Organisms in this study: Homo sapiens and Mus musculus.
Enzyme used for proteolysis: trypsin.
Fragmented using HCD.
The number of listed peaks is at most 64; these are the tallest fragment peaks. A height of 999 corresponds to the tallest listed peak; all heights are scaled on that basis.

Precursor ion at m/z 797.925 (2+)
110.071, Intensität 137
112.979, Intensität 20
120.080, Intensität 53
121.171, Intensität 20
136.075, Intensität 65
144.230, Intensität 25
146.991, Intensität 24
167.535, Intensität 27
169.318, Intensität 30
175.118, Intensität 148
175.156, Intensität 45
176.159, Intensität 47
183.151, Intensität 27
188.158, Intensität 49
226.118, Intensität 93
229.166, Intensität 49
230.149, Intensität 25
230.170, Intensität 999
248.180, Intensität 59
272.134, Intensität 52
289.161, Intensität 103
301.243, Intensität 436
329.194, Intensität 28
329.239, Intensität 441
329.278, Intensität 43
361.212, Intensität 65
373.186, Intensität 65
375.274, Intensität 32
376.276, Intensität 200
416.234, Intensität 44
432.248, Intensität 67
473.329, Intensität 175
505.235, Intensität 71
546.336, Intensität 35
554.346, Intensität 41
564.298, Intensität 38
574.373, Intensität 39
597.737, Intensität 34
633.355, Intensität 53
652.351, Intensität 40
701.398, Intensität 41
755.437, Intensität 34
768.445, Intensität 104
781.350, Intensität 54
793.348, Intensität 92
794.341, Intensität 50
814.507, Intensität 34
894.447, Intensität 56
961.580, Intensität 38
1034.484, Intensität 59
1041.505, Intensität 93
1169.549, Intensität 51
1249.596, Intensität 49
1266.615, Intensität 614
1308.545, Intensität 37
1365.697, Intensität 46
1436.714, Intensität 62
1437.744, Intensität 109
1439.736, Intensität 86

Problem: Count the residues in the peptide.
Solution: Number of residues: 11.

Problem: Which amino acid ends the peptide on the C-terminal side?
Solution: R (arginine).

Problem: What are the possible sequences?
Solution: [+229.1629]-VPQFLFESENR
Confidence in the match: very high, 99%

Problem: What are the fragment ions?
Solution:
| m/z | ion |
|---|---|
| 120.080 | Imm-F |
| 175.118 | y1 |
| 226.118 | int(PQ) |
| 230.170 | whole tag |
| 272.134 | y2-NH3 |
| 289.161 | y2 |
| 301.243 | a1 |
| 329.239 | b1 |
| 373.186 | int(PQF) |
| 505.235 | y4 |
| 554.346 | b3 |
| 781.350 | y6 |
| 814.507 | b5 |
| 894.447 | y7 |
| 961.580 | b6 |
| 1041.505 | y8 |
| 1169.549 | y9 |
| 1249.596 | y10-NH3 |
| 1266.615 | y10 |

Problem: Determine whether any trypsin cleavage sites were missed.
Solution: None.

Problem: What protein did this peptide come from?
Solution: Fanconi anemia group D2 protein homolog (Fancd2, Q80V62, Mus musculus), residues 155 to 165.

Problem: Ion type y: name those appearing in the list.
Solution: y1, y2, y4, y6, y7, y8, y9 and y10.